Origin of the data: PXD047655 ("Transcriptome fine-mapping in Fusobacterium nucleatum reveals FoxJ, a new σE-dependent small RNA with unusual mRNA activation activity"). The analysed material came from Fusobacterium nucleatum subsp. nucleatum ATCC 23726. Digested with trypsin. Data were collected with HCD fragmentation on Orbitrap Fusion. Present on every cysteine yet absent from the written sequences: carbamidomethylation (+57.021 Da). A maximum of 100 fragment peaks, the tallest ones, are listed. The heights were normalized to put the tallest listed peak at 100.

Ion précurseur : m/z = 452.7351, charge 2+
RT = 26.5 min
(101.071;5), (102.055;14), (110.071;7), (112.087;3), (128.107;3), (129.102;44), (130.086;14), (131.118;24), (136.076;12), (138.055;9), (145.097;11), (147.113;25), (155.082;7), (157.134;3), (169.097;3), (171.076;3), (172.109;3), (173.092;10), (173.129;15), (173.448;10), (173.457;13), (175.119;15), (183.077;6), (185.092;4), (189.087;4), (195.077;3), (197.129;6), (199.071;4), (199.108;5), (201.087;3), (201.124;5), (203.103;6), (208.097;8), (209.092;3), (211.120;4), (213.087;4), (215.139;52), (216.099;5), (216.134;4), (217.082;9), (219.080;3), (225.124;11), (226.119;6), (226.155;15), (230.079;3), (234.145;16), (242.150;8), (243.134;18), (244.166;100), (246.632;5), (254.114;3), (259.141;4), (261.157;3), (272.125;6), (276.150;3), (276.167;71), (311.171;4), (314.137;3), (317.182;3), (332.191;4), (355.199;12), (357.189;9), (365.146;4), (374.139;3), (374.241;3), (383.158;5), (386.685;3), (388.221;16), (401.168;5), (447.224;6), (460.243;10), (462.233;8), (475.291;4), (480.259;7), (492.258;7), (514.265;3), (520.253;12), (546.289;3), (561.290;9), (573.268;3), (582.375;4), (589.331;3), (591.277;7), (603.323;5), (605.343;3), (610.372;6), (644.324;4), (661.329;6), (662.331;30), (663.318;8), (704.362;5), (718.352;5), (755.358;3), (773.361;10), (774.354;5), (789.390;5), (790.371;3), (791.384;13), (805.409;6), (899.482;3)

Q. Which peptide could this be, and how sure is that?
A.
1. LETTSEPK [confident]

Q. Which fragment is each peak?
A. 102.055 [Imm-E] | 129.102 [y1-H2O] | 130.086 [y1-NH3] | 147.113 [y1] | 215.139 [a2] | 225.124 [b2-H2O] | 226.155 [y2-H2O] | 243.134 [b2] | 244.166 [y2] | 314.137 [internal-SEP] | 355.199 [y3-H2O] | 460.243 [y4] | 561.290 [y5] | 644.324 [y6-H2O] | 662.331 [y6] | 773.361 [y7-H2O] | 774.354 [y7-NH3] | 791.384 [y7]

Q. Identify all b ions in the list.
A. b2.

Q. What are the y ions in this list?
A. y1, y2, y4, y5, y6 and y7.

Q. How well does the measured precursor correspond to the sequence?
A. Calculated m/z: 452.7347; error: +0.8 ppm.

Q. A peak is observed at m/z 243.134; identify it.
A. It is b2 at m/z 243.134: the first 2 residues (LE), charge 1+.